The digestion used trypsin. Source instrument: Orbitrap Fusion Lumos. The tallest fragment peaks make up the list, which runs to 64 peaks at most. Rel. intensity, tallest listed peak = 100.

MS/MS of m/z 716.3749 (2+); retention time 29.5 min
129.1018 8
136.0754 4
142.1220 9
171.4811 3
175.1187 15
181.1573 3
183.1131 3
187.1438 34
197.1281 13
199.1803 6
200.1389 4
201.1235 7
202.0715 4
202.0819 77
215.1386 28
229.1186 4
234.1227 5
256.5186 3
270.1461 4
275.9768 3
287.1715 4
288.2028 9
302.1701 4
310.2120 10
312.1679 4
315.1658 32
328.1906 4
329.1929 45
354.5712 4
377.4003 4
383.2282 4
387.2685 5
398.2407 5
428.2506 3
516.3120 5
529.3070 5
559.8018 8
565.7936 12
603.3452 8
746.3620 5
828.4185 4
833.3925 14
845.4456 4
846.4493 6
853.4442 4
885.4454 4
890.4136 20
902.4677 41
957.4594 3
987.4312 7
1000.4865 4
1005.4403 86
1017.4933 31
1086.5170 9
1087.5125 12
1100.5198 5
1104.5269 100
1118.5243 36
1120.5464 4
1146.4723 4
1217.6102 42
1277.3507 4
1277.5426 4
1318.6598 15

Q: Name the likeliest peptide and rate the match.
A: ITISDGQNSEVLR
Posterior probability: 99%
Alternative assignments: none

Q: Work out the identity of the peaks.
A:
mz,ion
175.1187,y1
183.1131,internal IS-H2O
187.1438,a2
197.1281,b2-H2O
201.1235,internal IS
202.0819,internal NS
215.1386,b2
229.1186,internal EV
288.2028,y2
302.1701,internal TIS
310.2120,b3-H2O
387.2685,y3
516.3120,y4
603.3452,y5
828.4185,y7-NH3
845.4456,y7
885.4454,y8-NH3
902.4677,y8
1017.4933,y9
1086.5170,y10-H2O
1087.5125,y10-H2O isotope
1104.5269,y10
1217.6102,y11
1318.6598,y12